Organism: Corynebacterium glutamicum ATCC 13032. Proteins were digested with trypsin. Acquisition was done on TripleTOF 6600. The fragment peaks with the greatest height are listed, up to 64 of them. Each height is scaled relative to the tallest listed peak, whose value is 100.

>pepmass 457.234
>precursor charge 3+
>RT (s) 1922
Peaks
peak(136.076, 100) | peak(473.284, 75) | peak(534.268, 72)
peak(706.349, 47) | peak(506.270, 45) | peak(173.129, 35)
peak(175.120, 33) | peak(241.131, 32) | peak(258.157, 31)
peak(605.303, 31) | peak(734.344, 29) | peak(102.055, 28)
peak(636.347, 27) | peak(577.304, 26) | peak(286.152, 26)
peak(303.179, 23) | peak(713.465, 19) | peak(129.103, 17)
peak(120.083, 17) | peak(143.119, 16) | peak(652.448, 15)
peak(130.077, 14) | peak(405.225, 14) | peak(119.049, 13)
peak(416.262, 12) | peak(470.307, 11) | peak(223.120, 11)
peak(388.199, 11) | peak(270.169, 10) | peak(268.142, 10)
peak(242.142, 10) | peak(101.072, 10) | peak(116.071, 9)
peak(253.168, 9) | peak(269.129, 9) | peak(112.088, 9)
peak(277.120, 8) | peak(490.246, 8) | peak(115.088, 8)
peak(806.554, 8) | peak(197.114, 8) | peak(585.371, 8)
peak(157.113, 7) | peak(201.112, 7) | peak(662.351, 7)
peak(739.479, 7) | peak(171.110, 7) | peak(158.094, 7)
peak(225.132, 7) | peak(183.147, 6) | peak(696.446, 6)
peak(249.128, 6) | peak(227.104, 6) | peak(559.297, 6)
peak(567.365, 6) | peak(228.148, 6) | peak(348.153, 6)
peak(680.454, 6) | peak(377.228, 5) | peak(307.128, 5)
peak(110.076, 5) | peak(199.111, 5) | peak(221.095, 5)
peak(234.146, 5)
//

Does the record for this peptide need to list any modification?
The answer is no.

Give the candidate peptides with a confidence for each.
TRFEAEYGIQR
Probability: 99%

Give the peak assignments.
mz,ion
101.072,immonium Q
102.055,immonium E
112.088,immonium R-NH3
120.083,immonium F
136.076,immonium Y
158.094,y(1)-NH3
175.120,y(1)
241.131,b(2)-NH3
258.157,b(2)
277.120,internal FE
286.152,y(2)-NH3
303.179,y(2)
348.153,internal FEA
377.228,a(3)
388.199,b(3)-NH3
405.225,b(3)
416.262,y(3)
473.284,y(4)
506.270,a(4)
534.268,b(4)
605.303,b(5)
636.347,y(5)
706.349,a(6)
734.344,b(6)

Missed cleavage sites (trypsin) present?
1 (after R2).

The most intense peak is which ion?
m/z 136.076: immonium Y, the immonium ion of tyrosine.

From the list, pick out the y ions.
y1, y2, y3, y4 and y5.

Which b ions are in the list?
b2, b3, b4, b5 and b6.